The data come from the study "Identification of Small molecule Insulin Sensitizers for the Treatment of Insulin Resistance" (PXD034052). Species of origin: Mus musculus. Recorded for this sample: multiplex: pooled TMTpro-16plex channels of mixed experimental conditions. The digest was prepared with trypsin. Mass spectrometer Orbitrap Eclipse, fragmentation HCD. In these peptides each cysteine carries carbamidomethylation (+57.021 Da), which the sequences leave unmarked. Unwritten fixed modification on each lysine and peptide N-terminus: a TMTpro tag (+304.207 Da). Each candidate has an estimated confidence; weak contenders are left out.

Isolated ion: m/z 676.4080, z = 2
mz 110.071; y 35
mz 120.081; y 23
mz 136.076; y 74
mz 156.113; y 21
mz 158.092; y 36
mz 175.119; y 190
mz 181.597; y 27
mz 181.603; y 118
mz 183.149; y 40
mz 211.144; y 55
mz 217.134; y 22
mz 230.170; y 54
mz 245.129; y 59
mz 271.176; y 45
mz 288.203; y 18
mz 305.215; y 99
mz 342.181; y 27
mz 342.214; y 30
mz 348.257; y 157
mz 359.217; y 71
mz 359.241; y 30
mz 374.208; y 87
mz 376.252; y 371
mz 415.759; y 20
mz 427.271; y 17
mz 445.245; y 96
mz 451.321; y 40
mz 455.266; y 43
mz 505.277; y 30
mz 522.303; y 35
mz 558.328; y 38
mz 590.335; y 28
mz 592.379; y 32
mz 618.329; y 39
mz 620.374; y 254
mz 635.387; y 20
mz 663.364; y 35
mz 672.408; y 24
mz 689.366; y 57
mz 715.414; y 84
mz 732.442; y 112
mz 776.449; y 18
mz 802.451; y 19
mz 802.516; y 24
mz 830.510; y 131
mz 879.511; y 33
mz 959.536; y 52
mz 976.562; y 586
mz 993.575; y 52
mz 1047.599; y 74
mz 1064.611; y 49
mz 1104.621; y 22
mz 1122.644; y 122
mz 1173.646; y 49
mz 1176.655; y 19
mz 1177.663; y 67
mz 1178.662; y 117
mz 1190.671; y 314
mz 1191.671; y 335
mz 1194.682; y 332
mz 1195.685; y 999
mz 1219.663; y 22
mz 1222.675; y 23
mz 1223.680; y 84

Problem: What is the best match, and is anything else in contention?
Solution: APFPLYALR, confident

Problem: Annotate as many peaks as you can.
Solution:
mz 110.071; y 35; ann unknown
mz 120.081; y 23; ann immonium F
mz 136.076; y 74; ann immonium Y
mz 156.113; y 21; ann unknown
mz 158.092; y 36; ann y1-NH3
mz 175.119; y 190; ann y1
mz 181.597; y 27; ann unknown
mz 181.603; y 118; ann unknown
mz 183.149; y 40; ann unknown
mz 211.144; y 55; ann unknown
mz 217.134; y 22; ann unknown
mz 230.170; y 54; ann unknown
mz 245.129; y 59; ann unknown
mz 271.176; y 45; ann y2-NH3
mz 288.203; y 18; ann y2
mz 305.215; y 99; ann whole tag
mz 342.181; y 27; ann int PFP
mz 342.214; y 30; ann y3-NH3
mz 348.257; y 157; ann a1
mz 359.217; y 71; ann unknown
mz 359.241; y 30; ann y3
mz 374.208; y 87; ann int PLY
mz 376.252; y 371; ann b1
mz 415.759; y 20; ann unknown
mz 427.271; y 17; ann unknown
mz 445.245; y 96; ann int PLYA
mz 451.321; y 40; ann unknown
mz 455.266; y 43; ann int PFPL
mz 505.277; y 30; ann y4-NH3
mz 522.303; y 35; ann y4
mz 558.328; y 38; ann int PLYAL
mz 590.335; y 28; ann unknown
mz 592.379; y 32; ann a3
mz 618.329; y 39; ann int PFPLY
mz 620.374; y 254; ann b3
mz 635.387; y 20; ann y5
mz 663.364; y 35; ann unknown
mz 672.408; y 24; ann unknown
mz 689.366; y 57; ann int PFPLYA
mz 715.414; y 84; ann y6-NH3
mz 732.442; y 112; ann y6
mz 776.449; y 18; ann unknown
mz 802.451; y 19; ann unknown
mz 802.516; y 24; ann a5
mz 830.510; y 131; ann b5
mz 879.511; y 33; ann y7
mz 959.536; y 52; ann y8-NH3
mz 976.562; y 586; ann y8
mz 993.575; y 52; ann b6
mz 1047.599; y 74; ann unknown
mz 1064.611; y 49; ann b7
mz 1104.621; y 22; ann unknown
mz 1122.644; y 122; ann unknown
mz 1173.646; y 49; ann unknown
mz 1176.655; y 19; ann unknown
mz 1177.663; y 67; ann unknown
mz 1178.662; y 117; ann unknown
mz 1190.671; y 314; ann unknown
mz 1191.671; y 335; ann unknown
mz 1194.682; y 332; ann unknown
mz 1195.685; y 999; ann unknown
mz 1219.663; y 22; ann unknown
mz 1222.675; y 23; ann unknown
mz 1223.680; y 84; ann unknown

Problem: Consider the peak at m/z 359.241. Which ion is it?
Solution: Identity of m/z 359.241: y3 - the last 3 residues (ALR), charge 1+.